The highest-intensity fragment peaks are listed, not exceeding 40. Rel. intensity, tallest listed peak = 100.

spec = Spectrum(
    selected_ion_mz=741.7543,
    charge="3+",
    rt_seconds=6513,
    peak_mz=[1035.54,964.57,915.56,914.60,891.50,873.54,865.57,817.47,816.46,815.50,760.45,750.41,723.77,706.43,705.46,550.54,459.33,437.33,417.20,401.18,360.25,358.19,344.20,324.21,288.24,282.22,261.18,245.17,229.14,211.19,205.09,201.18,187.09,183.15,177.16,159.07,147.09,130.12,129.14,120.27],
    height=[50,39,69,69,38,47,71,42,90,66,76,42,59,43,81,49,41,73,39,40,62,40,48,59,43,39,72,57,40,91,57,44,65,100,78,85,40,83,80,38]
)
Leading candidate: PLLIIAEDVEGEALSTLVVNK, very likely
Modifications: none
Calculated mass: 2222.2410 Da
Precursor mass error: +0.0 ppm
Bond coverage: 13 of 20
Assigned peaks:
m/z 147.09: y(1)
m/z 261.18: y(2)
m/z 360.25: y(3)
m/z 459.33: y(4)
m/z 760.45: y(7)
m/z 873.54: y(8)
m/z 211.19: b(2)
m/z 324.21: b(3)
m/z 437.33: b(4)
m/z 550.54: b(5)
m/z 750.41: b(7)
m/z 865.57: b(8)
m/z 964.57: b(9)
m/z 129.14: y(1)-H2O
m/z 183.15: a(2)

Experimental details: The biological material was derived from Mycolicibacterium smegmatis. Sample conditions: material: whole cells; medium: Middlebrook 7H9; time: mid-exponential phase (OD600 0.8); genotype: wild type. Proteins were subjected to digestion with trypsin. Measurements were performed with Orbitrap Fusion as the instrument. Fragment masses are of low resolution, good to about 0.5 m/z.